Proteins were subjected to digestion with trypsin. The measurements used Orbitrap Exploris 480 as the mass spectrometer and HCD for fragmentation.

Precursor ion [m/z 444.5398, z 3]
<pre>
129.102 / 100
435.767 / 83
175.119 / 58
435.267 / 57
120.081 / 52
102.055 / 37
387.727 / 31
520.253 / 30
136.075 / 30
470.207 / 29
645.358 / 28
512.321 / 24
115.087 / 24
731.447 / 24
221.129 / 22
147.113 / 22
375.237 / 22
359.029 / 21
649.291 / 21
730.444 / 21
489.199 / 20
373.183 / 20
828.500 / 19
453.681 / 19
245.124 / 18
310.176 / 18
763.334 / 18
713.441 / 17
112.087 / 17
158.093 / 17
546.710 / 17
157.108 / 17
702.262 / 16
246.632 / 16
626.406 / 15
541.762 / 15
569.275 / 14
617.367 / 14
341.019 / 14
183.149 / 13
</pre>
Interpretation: SREFENVC(+57.02)YK
Conf.: 0.99
Molecular formula: C57H86N16O19S
Error: -0.0 ppm
Share of listed intensity explained: 38%
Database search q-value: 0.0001
Assignments: y1 (147.11), y2 (310.18), y3 (470.21), y4 (569.28), b3 (373.18), b4 (520.25), b5 (649.29), b6 (763.33), y1-H2O (129.10), imm E (102.06), imm R-NH3 (112.09), imm F (120.08), imm Y (136.08)